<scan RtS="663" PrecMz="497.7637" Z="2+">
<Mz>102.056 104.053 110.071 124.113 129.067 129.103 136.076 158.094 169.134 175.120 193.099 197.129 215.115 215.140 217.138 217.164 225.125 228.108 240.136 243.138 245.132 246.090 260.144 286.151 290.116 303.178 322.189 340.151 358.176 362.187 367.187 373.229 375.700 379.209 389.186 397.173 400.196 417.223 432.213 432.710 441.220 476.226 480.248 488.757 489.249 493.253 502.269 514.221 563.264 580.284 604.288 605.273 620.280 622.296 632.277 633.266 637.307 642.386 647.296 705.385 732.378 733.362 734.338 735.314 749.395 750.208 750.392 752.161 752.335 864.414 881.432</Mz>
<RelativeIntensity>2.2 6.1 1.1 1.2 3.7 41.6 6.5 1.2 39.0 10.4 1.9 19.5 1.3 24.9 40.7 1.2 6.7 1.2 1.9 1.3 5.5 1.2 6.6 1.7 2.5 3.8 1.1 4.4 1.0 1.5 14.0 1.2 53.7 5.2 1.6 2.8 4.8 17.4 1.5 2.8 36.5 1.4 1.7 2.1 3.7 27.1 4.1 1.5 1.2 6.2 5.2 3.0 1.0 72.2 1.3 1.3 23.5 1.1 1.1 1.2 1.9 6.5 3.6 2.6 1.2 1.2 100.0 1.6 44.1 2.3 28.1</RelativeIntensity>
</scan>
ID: LMKENGFR (confidence 0.99)
Chemical formula: C43H71N13O12S | Matched intensity: 61% | Cleavages seen: 7 of 7 | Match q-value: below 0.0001 | Species: Nitratidesulfovibrio vulgaris | Neutral mass: 993.513 Da | Residues whose order the peaks leave open: none
Labelled peaks: 175.120 = y1 +R | 322.189 = y2 +F | 379.209 = y3 +G | 493.253 = y4 +N | 622.296 = y5 +E | 750.392 = y6 +K | 375.700 = y6(2+) | 881.432 = y7 +M | 441.220 = y7(2+) | 245.132 = b2 +LM | 373.229 = b3 +K | 502.269 = b4 +E | 158.094 = y1-NH3 | 362.187 = y3-NH3 | 476.226 = y4-NH3 | 604.288 = y5-H2O | 605.273 = y5-NH3 | 732.378 = y6-H2O | 733.362 = y6-NH3 | 367.187 = y6-NH3(2+) | 864.414 = y7-NH3 | 432.213 = y7-H2O(2+) | 432.710 = y7-NH3(2+) | 217.138 = a2 | 488.757 = precursor-H2O(2+) | 489.249 = precursor-NH3(2+) | 260.144 = internal MK | 389.186 = internal MKE | 102.056 = Imm-E | 104.053 = Imm-M
Further peaks fit a co-eluting peptide: EIDGYNQR, charge 2, m/z 497.74; its peaks: 303.178 = y2 | 417.223 = y3 | 580.284 = y4 | 637.307 = y5 | 752.335 = y6

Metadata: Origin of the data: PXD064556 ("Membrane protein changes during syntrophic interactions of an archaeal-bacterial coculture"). The study covers Nitratidesulfovibrio vulgaris str. Hildenborough and Methanococcus maripaludis S2. Sample details: material: whole cells; medium: CCMA medium, anaerobic, 37 °C; time: stationary phase. Protease: trypsin. Spectra from Orbitrap Exploris 480, fragmentation method HCD.